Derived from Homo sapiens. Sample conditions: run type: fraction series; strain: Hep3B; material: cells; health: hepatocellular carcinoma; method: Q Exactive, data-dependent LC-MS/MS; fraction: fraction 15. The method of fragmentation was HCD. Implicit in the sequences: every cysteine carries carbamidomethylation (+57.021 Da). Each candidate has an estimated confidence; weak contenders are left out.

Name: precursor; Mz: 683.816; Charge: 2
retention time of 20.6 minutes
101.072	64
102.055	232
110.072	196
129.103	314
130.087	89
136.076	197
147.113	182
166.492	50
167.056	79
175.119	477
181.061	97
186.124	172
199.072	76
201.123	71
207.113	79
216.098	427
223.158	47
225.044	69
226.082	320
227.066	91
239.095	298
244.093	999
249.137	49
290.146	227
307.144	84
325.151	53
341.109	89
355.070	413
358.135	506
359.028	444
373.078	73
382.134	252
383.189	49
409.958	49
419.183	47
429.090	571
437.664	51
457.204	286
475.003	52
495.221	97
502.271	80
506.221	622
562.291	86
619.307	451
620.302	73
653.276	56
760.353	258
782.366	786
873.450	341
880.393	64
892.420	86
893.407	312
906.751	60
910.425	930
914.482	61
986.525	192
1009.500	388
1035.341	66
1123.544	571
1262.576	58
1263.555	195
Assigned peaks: 175.119 (y1); 290.146 (y2); 419.183 (y3); 506.221 (y4); 619.307 (y5); 782.366 (y6); 910.425 (y7); 1009.500 (y8); 1123.544 (y9); 244.093 (b2); 358.135 (b3); 457.204 (b4); 892.420 (y7-18); 893.407 (y7-17); 226.082 (b2-18); 227.066 (b2-17); 341.109 (b3-17); 216.098 (a2); 201.123 (LS internal); 101.072 (imm. Q); 102.055 (imm. E); 136.076 (imm. Y)
Peptide: NENVQYLSEDR
Match confidence: 0.99
Modifications: none
Bond coverage: 9 of 10
Taxon: Homo sapiens